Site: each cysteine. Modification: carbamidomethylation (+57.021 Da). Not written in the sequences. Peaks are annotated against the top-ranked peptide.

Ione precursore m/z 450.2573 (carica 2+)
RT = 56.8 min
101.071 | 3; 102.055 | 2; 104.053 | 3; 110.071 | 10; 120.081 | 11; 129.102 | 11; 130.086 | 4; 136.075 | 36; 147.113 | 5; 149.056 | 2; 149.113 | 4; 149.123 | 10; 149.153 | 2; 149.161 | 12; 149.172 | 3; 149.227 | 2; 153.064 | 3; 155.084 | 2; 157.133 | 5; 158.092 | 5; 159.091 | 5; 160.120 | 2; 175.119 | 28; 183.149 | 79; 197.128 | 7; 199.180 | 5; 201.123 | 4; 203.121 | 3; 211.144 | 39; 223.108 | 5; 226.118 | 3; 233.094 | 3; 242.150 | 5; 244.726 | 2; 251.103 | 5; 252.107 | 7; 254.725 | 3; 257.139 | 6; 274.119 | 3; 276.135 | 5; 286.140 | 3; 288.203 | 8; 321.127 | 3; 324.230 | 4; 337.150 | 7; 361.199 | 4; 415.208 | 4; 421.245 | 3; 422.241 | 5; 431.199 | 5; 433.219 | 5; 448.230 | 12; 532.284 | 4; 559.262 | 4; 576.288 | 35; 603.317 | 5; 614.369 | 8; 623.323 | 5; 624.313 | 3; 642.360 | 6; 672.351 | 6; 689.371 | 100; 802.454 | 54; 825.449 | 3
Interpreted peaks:
175.12 → y1 +R
361.20 → y2 +W
448.23 → y3 +S
576.29 → y4 +Q
689.37 → y5 +L
802.45 → y6 +L
211.14 → b2 +PL
324.23 → b3 +L
158.09 → y1-NH3
431.20 → y3-NH3
559.26 → y4-NH3
672.35 → y5-NH3
183.15 → a2
242.15 → int. LQ
274.12 → int. SW
101.07 → imm Q
159.09 → imm W
Ranked matches: {"PLLQSWR": "firm"}
Share of listed intensity explained: 60%
Bonds covered: 6 of 6
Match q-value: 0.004
Taxon: Homo sapiens

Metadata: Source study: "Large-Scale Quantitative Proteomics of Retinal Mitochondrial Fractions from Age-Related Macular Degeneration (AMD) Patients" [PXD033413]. Sample source (organism): Homo sapiens. Experimental condition: material: retinal pigment epithelium, organelle-enriched fraction; clinical group: early AMD (Minnesota Grading System stage 2). Proteins were subjected to digestion with trypsin. MS used: Orbitrap Fusion Lumos.